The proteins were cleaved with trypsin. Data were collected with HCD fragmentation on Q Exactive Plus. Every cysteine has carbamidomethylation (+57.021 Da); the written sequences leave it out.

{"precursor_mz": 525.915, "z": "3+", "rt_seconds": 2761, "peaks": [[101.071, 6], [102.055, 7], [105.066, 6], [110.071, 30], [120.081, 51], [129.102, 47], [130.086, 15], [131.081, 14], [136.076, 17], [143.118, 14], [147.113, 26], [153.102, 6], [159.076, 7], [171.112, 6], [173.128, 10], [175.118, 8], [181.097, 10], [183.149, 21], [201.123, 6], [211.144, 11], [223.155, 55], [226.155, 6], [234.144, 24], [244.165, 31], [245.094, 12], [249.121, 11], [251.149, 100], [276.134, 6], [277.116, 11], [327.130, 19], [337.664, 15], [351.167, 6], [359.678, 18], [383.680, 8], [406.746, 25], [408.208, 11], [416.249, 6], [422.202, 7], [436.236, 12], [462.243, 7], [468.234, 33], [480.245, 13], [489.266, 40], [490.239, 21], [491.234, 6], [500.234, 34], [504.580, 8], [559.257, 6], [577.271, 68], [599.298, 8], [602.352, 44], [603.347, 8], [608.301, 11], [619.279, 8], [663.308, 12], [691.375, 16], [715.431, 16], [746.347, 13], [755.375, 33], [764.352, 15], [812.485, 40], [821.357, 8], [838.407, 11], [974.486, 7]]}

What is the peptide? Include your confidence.
HLPNDPM(+15.99)FQM(+15.99)VSK
Probability: 99%

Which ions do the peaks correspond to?
imm(Q) (101.07) | imm(H) (110.07) | imm(F) (120.08) | y1-H2O (129.10) | y1-NH3 (130.09) | y1 (147.11) | internal LP-CO (183.15) | internal LP (211.14) | a2 (223.16) | y2 (234.14) | internal PM(+15.99) (245.09) | b2 (251.15) | internal FQ (276.13) | internal PND (327.13) | b6^2+ (337.66) | y4-CH4SO (416.25) | b4 (462.24) | y8-CH4SO^2+ (468.23) | y4 (480.25) | y8-H2O^2+ (491.23) | y8^2+ (500.23) | parent-CH4SO^3+ (504.58) | b5-H2O (559.26) | b5 (577.27) | y5 (608.30) | y6-CH4SO (691.38) | y6 (755.38) | b7 (821.36) | y7-CH4SO (838.41)

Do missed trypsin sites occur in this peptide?
Count: 0.